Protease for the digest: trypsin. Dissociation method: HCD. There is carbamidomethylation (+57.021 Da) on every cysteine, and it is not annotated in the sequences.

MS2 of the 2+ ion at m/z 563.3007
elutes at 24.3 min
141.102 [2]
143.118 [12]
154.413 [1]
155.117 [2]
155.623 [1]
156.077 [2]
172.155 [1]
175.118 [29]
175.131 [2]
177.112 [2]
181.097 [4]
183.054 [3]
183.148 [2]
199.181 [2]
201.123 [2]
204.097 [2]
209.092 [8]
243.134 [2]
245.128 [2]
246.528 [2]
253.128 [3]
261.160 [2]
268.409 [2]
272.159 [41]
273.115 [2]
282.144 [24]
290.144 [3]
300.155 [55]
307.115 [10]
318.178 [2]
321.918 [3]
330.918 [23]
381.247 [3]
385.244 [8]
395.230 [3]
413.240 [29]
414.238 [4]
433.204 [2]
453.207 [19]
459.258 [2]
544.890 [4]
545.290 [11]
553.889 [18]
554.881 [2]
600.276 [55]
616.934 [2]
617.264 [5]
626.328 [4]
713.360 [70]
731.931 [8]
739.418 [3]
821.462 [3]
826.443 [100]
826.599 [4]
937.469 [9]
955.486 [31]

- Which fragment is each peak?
  175.118: y1
290.144: y2
453.207: y3
600.276: y4
713.360: y5
826.443: y6
955.486: y7
300.155: b2
413.240: b3
937.469: y7-H2O
282.144: b2-H2O
395.230: b3-H2O
143.118: a1
272.159: a2
385.244: a3
243.134: internal EI
261.160: internal LF

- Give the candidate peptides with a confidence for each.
  [Acetyl]-KEILFYDR - 90%; alternatively K[Acetyl]EILFYDR - 10%
Same sequence; the site is what is uncertain.

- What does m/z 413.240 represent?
  The signal at m/z 413.240 is annotated b3: the first 3 residues (KEI), charge 1+.